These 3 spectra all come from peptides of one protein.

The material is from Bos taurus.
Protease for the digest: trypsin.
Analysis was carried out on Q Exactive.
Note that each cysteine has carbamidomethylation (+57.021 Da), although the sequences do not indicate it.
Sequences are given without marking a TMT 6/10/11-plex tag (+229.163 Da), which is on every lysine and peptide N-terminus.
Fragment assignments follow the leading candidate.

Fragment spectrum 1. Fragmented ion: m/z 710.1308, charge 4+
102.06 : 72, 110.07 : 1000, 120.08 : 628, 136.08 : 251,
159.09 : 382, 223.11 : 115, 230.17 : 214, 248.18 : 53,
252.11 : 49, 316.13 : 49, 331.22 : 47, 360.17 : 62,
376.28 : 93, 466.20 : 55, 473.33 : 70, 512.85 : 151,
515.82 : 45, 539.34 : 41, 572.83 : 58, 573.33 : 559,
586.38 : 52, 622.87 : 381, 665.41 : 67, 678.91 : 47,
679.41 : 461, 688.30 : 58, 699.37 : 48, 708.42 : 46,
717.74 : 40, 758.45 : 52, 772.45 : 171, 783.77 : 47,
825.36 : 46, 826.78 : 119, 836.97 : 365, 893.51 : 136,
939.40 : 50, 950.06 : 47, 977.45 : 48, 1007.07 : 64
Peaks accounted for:
223.11: y2 +FG
360.17: y3 +H
688.30: y6 +AQE
825.36: y7 +H
939.40: y8 +N
331.22: b1 +T
515.82: b6 2+
573.33: b7 2+ +D
622.87: b8 2+ +V
679.41: b9 2+ +I
772.45: b10 2+ +W
836.97: b11 2+ +E
893.51: b12 2+ +L
950.06: b13 2+ +L
1007.07: b14 2+ +N
783.77: b17 3+ +HAQ
826.78: b18 3+ +E
252.11: int NH
316.13: int WE
466.20: int HAQE
102.06: imm. E
110.07: imm. H
120.08: imm. F
159.09: imm. W
230.17: whole tag
Putative peptide: TVGGKEDVIWELLNHAQEHFG
Certainty: 99%

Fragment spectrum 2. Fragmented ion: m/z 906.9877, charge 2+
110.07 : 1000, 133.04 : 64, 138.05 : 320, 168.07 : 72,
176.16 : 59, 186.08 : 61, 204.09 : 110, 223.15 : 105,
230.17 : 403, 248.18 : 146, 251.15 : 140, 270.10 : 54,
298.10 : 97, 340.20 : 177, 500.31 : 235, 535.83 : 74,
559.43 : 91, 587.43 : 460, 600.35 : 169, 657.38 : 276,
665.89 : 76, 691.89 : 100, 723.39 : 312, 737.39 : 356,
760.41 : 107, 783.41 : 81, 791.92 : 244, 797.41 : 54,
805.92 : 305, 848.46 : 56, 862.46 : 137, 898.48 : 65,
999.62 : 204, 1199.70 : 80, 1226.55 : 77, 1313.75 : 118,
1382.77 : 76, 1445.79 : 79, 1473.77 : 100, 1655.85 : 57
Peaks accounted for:
340.20: y3 +HLA
1226.55: y11
587.43: b1 +K
999.62: b5
535.83: b6 2+ +A
1199.70: b7 +E
600.35: b7 2+
1313.75: b8 +N
657.38: b8 2+
1473.77: b9 +C
737.39: b9 2+
805.92: b10 2+ +H
862.46: b11 2+ +L
797.41: b10-NH3 2+
559.43: a1
223.15: int HL-CO
251.15: int HL
270.10: int CH-CO
298.10: int CH
110.07: imm. H
133.04: imm. C(cam)
230.17: whole tag
Putative peptide: KPVTDAENCHLA
Certainty: 99%

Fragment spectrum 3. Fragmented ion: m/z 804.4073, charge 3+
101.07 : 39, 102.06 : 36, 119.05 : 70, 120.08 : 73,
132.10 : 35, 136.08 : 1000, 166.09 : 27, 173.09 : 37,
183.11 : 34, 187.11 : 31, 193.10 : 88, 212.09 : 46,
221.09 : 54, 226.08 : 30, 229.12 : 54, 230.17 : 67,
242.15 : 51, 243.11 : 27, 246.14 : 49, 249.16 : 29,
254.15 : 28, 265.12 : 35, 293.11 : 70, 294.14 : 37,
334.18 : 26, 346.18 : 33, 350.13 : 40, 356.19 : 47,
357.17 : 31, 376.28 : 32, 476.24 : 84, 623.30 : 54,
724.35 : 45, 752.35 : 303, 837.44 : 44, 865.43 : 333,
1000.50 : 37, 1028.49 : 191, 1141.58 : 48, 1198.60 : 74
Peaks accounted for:
132.10: y1 +L
246.14: y2 +N
476.24: b2 +MD
623.30: b3 +F
752.35: b4 +E
865.43: b5 +L
1028.49: b6 +Y
1141.58: b7 +L
1198.60: b8 +G
229.12: y2-NH3
356.19: y3-H2O
357.17: y3-NH3
724.35: a4
837.44: a5
1000.50: a6
173.09: int TA
193.10: int GY-CO
221.09: int GY
242.15: int LQ
243.11: int QN
265.12: int YE-CO
293.11: int YE
334.18: int YLG
350.13: int GYE
101.07: imm. Q
102.06: imm. E
120.08: imm. F
136.08: imm. Y
230.17: whole tag
Putative peptide: MDFELYLGYEYVTALQNL
Certainty: 99%

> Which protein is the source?
Serotransferrin (TF, Q29443).

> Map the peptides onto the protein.
TVGGKEDVIWELLNHAQEHFG (278-298), MDFELYLGYEYVTALQNL (332-349), KPVTDAENCHLA (595-606).

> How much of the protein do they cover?
The peptides cover 51 of the 704 residues, i.e. 7%.